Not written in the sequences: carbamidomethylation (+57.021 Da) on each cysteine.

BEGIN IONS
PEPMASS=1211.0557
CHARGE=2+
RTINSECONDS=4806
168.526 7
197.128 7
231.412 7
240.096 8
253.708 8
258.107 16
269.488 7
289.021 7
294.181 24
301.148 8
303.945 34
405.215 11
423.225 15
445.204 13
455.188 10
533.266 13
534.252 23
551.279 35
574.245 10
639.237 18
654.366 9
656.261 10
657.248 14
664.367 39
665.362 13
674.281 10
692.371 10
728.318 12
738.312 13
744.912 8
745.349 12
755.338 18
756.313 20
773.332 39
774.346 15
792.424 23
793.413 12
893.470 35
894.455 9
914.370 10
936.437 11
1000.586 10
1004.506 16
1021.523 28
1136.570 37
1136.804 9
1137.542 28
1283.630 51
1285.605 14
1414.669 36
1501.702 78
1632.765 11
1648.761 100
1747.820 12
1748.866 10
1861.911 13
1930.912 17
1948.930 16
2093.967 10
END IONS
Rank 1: AGAEGSSNVFSMFDQTQIQEFK 98%
PTMs: none; Chemical formula: C105H157N27O37S; Calculated monoisotopic mass: 2420.0954 Da; Explained intensity: 70%; Backbone bonds with an ion: 15 of 21; Source protein: Myosin regulatory light chain 11 (Myl11, P97457); Protein positions: 10-31; Species: Mus musculus; Neutral mass: 2420.097 Da
Ion assignments: y13 (1648.761), y12 (1501.702), y10 (1283.630), b9 (773.332), y5 (664.367), y9 (1136.570), y11 (1414.669), y7 (893.470), y4 (551.279), y8 (1021.523), y2 (294.181), y4-17 (534.252), y6 (792.424), b9-17 (756.313), b9-18 (755.338), y16-18 (1930.912), y8-17 (1004.506), internal QE (258.107), y16 (1948.930), y3 (423.225), b8-17 (657.248), y4-18 (533.266), y15 (1861.911), y14 (1747.820), a9 (745.349), y3-18 (405.215), b8 (674.281), b6-18 (455.188), b8-18 (656.261), internal QE-18 (240.096)

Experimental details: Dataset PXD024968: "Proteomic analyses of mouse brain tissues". The sample material stems from Mus musculus. The study examines brain proteome changes in a creatine transporter (Slc6a8) knockout mouse model of creatine transporter deficiency and the effect of intranasal dodecyl creatine ester treatment. Label-free proteomics was done on cortex, hippocampus, cerebellum, brain stem and muscle from wild-type, vehicle-treated knockout and treated knockout mice (8 per group). This run set holds vehicle-treated knockout and wild-type mice. The digest was prepared with trypsin. Spectra were recorded on Q Exactive HF using HCD fragmentation.